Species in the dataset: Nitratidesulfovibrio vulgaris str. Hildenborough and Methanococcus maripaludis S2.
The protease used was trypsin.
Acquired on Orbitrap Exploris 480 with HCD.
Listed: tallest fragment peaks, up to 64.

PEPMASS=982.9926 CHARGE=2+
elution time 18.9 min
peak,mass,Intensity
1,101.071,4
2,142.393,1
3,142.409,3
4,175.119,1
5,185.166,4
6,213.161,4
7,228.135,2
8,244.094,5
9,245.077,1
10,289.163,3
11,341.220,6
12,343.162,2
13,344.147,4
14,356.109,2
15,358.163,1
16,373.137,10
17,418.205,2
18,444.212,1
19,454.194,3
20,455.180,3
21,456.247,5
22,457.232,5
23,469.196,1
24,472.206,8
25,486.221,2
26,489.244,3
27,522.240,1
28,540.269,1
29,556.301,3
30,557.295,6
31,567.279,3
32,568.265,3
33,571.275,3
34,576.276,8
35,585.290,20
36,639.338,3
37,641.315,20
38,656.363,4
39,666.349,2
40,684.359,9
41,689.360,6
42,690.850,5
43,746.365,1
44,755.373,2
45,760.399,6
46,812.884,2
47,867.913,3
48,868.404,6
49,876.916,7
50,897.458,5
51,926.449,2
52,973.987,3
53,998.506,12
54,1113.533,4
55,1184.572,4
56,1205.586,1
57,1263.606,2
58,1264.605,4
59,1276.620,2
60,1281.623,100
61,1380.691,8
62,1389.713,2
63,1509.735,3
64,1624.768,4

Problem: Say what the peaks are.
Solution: y12 = 1281.623; y12 2+ = 641.315; b5 = 585.290; y9 = 998.506; internal QDE = 373.137; b6 = 684.359; internal VQDE = 472.206; y5 = 576.276; y13 = 1380.691; y16 2+ = 876.916; y7 = 760.399; y6 = 689.360; y16-NH3 2+ = 868.404; a5 = 557.295; b3 = 341.220; b4 = 456.247; y8 = 897.458; internal QD = 244.094; y13 2+ = 690.850; a2 = 185.166; y10 = 1113.533; a6 = 656.363; internal DEV = 344.147; y15 = 1624.768; Imm-Q = 101.071; y11 = 1184.572; b2 = 213.161; y12-NH3 = 1264.605; y2 = 289.163; b5-NH3 = 568.265; b5-H2O = 567.279; y4 = 489.244; precursor-H2O 2+ = 973.987; y14 = 1509.735; y16-H2O 2+ = 867.913; b12 = 1276.620; y14 2+ = 755.373; b13 = 1389.713; y12-H2O = 1263.606; y15 2+ = 812.884; internal VQD = 343.162; b6-H2O = 666.349; y17 2+ = 926.449; y3 = 418.205; internal VQ = 228.135; b11 = 1205.586; y14-H2O 2+ = 746.365; y1 = 175.119; internal DE = 245.077

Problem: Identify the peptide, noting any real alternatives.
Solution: LVQDEVPADTHALSAENR (0.99)

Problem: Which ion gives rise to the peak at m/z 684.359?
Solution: mz=684.359; ion=b6; description=the first 6 residues (LVQDEV), charge 1+

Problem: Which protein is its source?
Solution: Aldehyde:ferredoxin oxidoreductase, tungsten-containing (aor, Q72CV4, Nitratidesulfovibrio vulgaris), residues 34 to 51.

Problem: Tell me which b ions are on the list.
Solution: b2, b3, b4, b5, b6, b11, b12 and b13.

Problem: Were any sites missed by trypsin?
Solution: Count: 0.